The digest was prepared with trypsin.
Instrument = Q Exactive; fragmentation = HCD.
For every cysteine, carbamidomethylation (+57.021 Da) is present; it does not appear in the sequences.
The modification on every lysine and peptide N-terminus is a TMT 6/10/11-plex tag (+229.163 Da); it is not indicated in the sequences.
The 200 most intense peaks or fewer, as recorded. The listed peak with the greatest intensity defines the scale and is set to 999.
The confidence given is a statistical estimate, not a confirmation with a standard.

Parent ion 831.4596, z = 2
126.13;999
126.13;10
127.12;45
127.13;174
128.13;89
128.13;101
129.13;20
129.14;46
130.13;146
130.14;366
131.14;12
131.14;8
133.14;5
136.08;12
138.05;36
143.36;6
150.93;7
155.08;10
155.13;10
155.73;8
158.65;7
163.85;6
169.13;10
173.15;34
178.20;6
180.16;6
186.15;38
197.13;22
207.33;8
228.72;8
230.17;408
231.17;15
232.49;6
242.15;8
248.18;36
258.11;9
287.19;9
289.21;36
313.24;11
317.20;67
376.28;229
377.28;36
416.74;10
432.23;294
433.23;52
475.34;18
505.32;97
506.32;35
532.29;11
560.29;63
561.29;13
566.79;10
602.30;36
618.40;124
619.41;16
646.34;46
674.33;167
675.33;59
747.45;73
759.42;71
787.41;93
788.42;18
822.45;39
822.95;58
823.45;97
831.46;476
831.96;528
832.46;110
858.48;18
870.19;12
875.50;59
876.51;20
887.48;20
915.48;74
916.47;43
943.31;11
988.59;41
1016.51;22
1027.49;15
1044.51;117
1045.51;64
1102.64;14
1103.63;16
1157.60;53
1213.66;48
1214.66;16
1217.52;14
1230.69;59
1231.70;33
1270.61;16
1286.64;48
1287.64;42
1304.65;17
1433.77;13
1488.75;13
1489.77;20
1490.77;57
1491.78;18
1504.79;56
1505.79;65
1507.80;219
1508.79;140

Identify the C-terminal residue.
The residue is lysine (K).

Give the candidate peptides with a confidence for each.
SDQNLQELEK
Conf.: firm
Other candidates: -

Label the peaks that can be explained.
126.13 reporter, 126.13 reporter, 127.12 reporter, 127.13 reporter, 128.13 reporter, 128.13 reporter, 129.13 reporter, 129.14 reporter, 130.13 reporter, 130.14 reporter, 131.14 reporter, 131.14 reporter, 230.17 intact tag, 231.17 intact tag isotope, 242.15 int. LQ, 258.11 int. QE, 289.21 a1, 317.20 b1, 376.28 y1, 377.28 y1 isotope, 432.23 b2, 433.23 b2 isotope, 505.32 y2, 506.32 y2 isotope, 532.29 a3, 560.29 b3, 561.29 b3 isotope, 618.40 y3, 619.41 y3 isotope, 646.34 a4, 674.33 b4, 675.33 b4 isotope, 747.45 y4, 759.42 a5, 787.41 b5, 788.42 b5 isotope, 822.45 p-18^2, 822.95 p-17^2, 823.45 p-17^2 isotope, 831.46 p^2, 831.96 p^2 isotope, 832.46 p^2 2nd isotope, 858.48 y5-17, 875.50 y5, 876.51 y5 isotope, 887.48 a6, 915.48 b6, 988.59 y6, 1027.49 b7-17, 1044.51 b7, 1045.51 b7 isotope, 1102.64 y7, 1157.60 b8, 1213.66 y8-17, 1214.66 y8-17 isotope, 1230.69 y8, 1231.70 y8 isotope, 1286.64 b9

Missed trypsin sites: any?
The peptide contains none.

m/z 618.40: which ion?
What appears at m/z 618.40 is y3, namely the last 3 residues (LEK), charge 1+.

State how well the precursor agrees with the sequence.
Theory gives m/z 831.4592; the error is then +0.5 ppm.

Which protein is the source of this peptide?
Nicotinamide N-methyltransferase (NNMT, P40261), residues 87 to 96.